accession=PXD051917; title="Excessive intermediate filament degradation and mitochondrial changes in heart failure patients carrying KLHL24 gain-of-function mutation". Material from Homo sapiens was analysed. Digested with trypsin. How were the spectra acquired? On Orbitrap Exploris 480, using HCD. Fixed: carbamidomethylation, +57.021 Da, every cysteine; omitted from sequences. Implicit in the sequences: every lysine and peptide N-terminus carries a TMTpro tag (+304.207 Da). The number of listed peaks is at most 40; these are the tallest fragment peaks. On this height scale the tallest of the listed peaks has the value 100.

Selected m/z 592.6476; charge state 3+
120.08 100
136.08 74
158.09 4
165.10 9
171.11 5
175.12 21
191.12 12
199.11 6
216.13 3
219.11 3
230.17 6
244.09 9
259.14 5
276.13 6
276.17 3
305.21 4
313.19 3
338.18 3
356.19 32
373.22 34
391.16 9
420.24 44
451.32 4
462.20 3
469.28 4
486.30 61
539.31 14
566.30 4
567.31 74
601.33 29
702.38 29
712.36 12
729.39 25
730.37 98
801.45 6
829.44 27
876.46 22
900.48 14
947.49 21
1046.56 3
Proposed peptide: DFYVAFQDLPTR [0.99]
PTMs: only the fixed ones | Chemical formula: C77[13C]7H123N17[15N]2O23 | Calculated monoisotopic mass: 1774.9215 Da | Matched intensity: 96% | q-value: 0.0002
Fragment assignments: imm. F (120.08), imm. Y (136.08), y1-NH3+ (158.09), internal VA (171.11), y1+ (175.12), internal AF-CO (191.12), internal PT (199.11), internal AF (219.11), internal QD (244.09), y2-NH3+ (259.14), internal FQ (276.13), y2+ (276.17), tag ion (305.21), y3-NH3+ (356.19), y3+ (373.22), internal FQD (391.16), b1+ (420.24), internal AFQD (462.20), y4-NH3+ (469.28), y4+ (486.30), a2+ (539.31), b2+ (567.31), y5+ (601.33), a3+ (702.38), b3-H2O+ (712.36), y6+ (729.39), b3+ (730.37), a4+ (801.45), b4+ (829.44), y7+ (876.46), b5+ (900.48), y8+ (947.49), y9+ (1046.56)